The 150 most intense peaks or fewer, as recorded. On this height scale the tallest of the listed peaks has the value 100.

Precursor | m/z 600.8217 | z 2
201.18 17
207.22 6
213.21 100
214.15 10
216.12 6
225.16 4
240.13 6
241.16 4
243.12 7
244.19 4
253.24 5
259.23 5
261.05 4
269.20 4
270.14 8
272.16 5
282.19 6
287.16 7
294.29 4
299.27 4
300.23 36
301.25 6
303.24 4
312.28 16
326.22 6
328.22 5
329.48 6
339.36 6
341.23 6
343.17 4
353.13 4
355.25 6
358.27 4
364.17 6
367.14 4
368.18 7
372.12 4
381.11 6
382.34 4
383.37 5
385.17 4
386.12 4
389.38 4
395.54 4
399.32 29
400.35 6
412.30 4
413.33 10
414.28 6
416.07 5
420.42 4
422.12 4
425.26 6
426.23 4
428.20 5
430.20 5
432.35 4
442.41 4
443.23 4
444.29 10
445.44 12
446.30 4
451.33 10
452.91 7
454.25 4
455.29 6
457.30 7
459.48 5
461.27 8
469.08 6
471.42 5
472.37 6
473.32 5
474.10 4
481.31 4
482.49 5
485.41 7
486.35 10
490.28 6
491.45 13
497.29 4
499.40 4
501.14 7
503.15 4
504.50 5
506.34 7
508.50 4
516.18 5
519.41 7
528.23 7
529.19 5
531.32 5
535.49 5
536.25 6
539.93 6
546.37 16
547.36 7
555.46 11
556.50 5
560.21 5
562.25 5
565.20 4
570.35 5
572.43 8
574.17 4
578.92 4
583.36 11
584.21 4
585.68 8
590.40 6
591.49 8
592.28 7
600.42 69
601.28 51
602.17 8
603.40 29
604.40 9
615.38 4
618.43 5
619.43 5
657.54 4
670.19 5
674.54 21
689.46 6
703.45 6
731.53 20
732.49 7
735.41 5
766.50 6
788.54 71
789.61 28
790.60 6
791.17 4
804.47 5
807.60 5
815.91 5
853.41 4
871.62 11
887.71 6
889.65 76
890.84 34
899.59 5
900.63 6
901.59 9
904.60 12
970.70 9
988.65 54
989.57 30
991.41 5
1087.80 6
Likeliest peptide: IVVTGGAGFVGSH (prob. 99%)
Calculated monoisotopic mass: 1199.6299 Da; Precursor error: -0.9 ppm; Cleavage: one end was not made by the enzyme; Stretches of unproven order: I1-V2, S12-H13
Ion assignments:
  213.21 b2
  243.12 y2
  294.29 b3-H2O
  300.23 y3
  312.28 b3
  399.32 y4
  400.35 y4 isotope
  413.33 b4
  445.44 y10 2+
  546.37 y5
  547.36 y5 isotope
  603.40 y6
  604.40 y6 isotope
  674.54 y7
  731.53 y8
  732.49 y8 isotope
  788.54 y9
  789.61 y9 isotope
  889.65 y10
  890.84 y10 isotope
  901.59 b10
  988.65 y11
  989.57 y11 isotope

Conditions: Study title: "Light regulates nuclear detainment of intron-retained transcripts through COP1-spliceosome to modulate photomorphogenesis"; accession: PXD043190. Sample: Arabidopsis thaliana. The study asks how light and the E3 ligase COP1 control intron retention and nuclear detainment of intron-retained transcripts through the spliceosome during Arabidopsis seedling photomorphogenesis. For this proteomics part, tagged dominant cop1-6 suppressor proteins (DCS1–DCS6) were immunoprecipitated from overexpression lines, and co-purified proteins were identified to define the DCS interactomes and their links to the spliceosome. The sample: genotype: DCS4 overexpression (Flag tag); treatment: immunoprecipitation bait DCS4 (Flag tag). Protease for the digest: trypsin. Instrument used: Orbitrap Fusion. Fragmentation used: HCD. Fragments were measured at unit resolution, so match them within 0.5 m/z.